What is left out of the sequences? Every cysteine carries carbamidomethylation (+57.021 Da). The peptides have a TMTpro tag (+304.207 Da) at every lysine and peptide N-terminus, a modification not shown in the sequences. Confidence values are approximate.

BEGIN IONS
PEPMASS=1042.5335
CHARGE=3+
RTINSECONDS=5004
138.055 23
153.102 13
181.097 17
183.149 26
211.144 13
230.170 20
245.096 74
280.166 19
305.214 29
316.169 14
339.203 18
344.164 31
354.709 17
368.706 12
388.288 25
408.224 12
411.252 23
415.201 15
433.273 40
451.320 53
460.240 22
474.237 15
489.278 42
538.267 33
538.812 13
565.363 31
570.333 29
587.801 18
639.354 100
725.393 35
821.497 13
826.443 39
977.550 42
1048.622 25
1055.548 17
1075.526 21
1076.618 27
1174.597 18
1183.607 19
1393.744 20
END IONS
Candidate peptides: {"QHS[Phospho]PIQVPM[Oxidation]VAGSPLGATQTCNK": "firm, 99%"}
PTMs: phosphorylation on S3 and oxidation on M9
Monoisotopic mass: 3124.5696 Da
Explained intensity: 77%
Cleavages seen: 12 of 22
Source protein: Protein BANP (Banp, Q8VBU8)
Protein positions: 96-118
Precursor neutral mass: 3124.579 Da
Matched peaks: 183.149 int PI-28 | 211.144 int PI | 245.096 int PM[Oxidation] | 305.214 whole tag | 339.203 int PIQ | 344.164 int VPM[Oxidation] | 368.706 b4-98(2+) | 415.201 int PM[Oxidation]VA | 433.273 b1 | 451.320 y1 | 474.237 b5(2+) | 489.278 b6-98(2+) | 538.267 b6(2+) | 538.812 b7-98(2+) | 565.363 y2 | 570.333 b2 | 587.801 b7(2+) | 639.354 b3-98 | 725.393 y3 | 826.443 y4 | 977.550 b6-98 | 1055.548 y6 | 1075.526 b6 | 1076.618 b7-98 | 1174.597 b7 | 1183.607 y8 | 1393.744 y10

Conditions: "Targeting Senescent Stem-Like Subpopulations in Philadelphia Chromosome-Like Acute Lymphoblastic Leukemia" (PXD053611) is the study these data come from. Taxon: Mus musculus. Experimental condition: run type: fraction series; material: leukemia cells from xenograft; health: CRLF2-rearranged Ph-like B-cell acute lymphoblastic leukemia; treatment: ruxolitinib in vivo; extract: TiO2 phosphopeptide enrichment; mixed channels: ruxolitinib 0, 3, 7, 28, 56 days in two xenograft models; fraction: 20. The digesting enzyme was trypsin. For these measurements the instrument was Q Exactive HF and fragmentation was done by HCD.